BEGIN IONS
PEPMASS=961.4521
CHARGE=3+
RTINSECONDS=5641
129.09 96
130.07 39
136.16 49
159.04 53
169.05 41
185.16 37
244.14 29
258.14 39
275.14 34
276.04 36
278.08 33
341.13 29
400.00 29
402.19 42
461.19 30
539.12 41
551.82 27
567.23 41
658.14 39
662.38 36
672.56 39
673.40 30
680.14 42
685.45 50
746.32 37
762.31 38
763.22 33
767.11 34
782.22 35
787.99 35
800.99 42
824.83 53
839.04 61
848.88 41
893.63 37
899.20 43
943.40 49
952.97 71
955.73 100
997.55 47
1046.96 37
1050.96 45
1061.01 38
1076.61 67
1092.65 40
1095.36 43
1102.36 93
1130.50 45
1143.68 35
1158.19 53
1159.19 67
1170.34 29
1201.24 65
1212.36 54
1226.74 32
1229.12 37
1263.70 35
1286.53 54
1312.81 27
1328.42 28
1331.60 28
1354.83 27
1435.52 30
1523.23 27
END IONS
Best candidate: ADSGVHLSVIDDSNEHMLTVWDWQK
Posterior probability: 90%
Mods: none | Elemental formula: C126H188N34O42S | Theoretical neutral mass: 2881.3341 Da | Mass error: +0.1 ppm | Intensity explained: 24% | Precursor neutral mass: 2881.334 Da
Fragment ions:
275.14	y2
461.19	y3
762.31	y5
1102.36	y18++
567.23	b6
680.14	b7
341.13	b7++
839.04	b16++
1061.01	b20++
129.09	y1-H2O
955.73	parent-H2O+++
159.04	Imm-W

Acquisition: Taxon: Xenopus laevis. Experimental condition: material: egg extract; extract: biotinylated H3.3 N-terminal tail peptide pull-down, streptavidin beads. Protease: trypsin. MS instrument: Orbitrap Fusion | fragmentation: HCD. Fragment tolerance: 0.5 m/z.